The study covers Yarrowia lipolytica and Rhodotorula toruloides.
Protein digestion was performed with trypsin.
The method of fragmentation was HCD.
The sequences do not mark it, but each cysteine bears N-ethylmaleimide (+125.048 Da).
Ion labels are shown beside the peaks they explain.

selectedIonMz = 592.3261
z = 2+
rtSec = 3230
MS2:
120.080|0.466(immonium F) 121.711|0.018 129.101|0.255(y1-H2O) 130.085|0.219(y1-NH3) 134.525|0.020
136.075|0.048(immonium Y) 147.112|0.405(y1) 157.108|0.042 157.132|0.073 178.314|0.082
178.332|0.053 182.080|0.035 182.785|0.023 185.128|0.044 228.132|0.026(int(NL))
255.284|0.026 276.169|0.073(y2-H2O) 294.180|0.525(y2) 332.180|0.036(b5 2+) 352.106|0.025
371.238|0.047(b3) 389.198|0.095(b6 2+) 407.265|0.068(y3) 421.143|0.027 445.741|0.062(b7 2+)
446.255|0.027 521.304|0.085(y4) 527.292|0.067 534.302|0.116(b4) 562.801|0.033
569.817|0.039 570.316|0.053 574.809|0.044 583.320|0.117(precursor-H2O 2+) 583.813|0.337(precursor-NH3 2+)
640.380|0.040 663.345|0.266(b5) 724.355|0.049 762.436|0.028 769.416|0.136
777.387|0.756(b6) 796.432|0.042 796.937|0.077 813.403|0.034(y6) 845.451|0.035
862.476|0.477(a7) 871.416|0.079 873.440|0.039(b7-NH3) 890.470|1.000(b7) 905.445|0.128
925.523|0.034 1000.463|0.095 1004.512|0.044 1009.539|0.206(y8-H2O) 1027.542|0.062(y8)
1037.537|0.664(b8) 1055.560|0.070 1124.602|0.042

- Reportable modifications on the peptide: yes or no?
  Modifications to report: none.

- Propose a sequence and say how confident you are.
  - RTIYENLFK	high, 99%

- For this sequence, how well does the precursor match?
  The theoretical value, m/z 592.3271, yields a relative error of -1.7 ppm.

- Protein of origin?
  BY PROTMAP: gi|472588454|gb|EMS25926.1| 40S ribosomal protein s10 [Rhodosporidium toruloides NP11] gi|647396246|emb|CDR38270.1| RHTO0S03e07228g1_1 [Rhodosporidium toruloides] (FGENESH: predicted gene_1.568, A0A0K3C7U8, Rhodotorula toruloides), residues 9 to 17 (shared; other genes: 1).

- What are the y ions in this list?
  y1, y2, y3, y4, y6 and y8.

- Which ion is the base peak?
  You are looking at b7 at m/z 890.470, which corresponds to the first 7 residues (RTIYENL), charge 1+.